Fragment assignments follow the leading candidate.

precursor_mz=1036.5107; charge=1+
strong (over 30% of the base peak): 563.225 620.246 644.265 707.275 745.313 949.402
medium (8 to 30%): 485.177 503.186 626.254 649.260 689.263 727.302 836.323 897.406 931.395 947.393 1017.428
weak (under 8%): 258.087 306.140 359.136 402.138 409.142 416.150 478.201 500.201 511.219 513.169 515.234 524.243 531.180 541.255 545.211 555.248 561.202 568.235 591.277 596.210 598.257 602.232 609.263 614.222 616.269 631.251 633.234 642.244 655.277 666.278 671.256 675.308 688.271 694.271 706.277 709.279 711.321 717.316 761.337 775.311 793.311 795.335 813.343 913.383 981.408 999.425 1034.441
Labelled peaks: b5+ = 563.225, b6+ = 620.246
Top hit: YVDQGGNKR (prob. 85%) / something unlisted (prob. 15%)
Explained intensity: 17%
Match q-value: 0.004
Protein's organism: Homo sapiens
Stretches of unproven order: Y1-G5, N7-R9

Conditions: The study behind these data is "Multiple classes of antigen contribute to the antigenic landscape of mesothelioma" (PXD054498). Sample origin: Homo sapiens. Sample conditions: material: pleural effusion cells; clinical group: epithelioid malignant pleural mesothelioma; extract: HLA class I peptides (W6/32 immunoprecipitation). These peptides were analyzed without prior protease digestion. Source instrument: Bruker Daltonics timsTOF series.